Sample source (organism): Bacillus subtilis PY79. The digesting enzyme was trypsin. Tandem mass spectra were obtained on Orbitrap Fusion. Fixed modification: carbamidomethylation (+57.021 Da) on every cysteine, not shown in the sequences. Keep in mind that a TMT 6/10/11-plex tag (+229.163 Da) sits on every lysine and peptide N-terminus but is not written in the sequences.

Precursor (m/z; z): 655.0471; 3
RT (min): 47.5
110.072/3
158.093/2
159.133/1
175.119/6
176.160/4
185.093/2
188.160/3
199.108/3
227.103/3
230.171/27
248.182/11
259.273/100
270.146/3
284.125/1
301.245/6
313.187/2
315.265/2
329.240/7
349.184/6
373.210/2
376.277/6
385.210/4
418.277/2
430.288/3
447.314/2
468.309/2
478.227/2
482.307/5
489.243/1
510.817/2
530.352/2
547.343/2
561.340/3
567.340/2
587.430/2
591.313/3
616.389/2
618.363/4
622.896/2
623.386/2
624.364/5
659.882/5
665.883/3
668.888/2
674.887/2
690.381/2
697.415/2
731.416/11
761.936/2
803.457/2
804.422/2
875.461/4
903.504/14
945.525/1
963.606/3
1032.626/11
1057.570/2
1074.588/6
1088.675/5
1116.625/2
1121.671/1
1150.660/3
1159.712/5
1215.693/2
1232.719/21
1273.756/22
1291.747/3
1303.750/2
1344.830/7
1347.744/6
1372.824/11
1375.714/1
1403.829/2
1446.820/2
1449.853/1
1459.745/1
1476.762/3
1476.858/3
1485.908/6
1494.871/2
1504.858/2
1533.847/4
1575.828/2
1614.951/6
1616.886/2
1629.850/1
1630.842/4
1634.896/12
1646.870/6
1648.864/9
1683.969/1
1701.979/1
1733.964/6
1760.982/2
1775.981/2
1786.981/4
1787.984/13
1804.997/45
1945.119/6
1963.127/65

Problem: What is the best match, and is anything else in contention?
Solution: VTSVDKANVLESSR, 99%

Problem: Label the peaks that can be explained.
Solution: 175.119 y1, 349.184 y3, 478.227 y4, 591.313 y5, 690.381 y6, 804.422 y7, 875.461 y8, 1232.719 y9, 1347.744 y10, 1446.820 y11, 1533.847 y12, 1634.896 y13, 329.240 b1, 430.288 b2, 616.389 b4, 731.416 b5, 1088.675 b6, 1159.712 b7, 1273.756 b8, 1372.824 b9, 1485.908 b10, 1614.951 b11, 1701.979 b12, 158.093 y1-NH3, 1215.693 y9-NH3, 1616.886 y13-H2O, 1683.969 b12-H2O, 301.245 a1, 1344.830 a9, 1963.127 p, 230.171 cleaved tag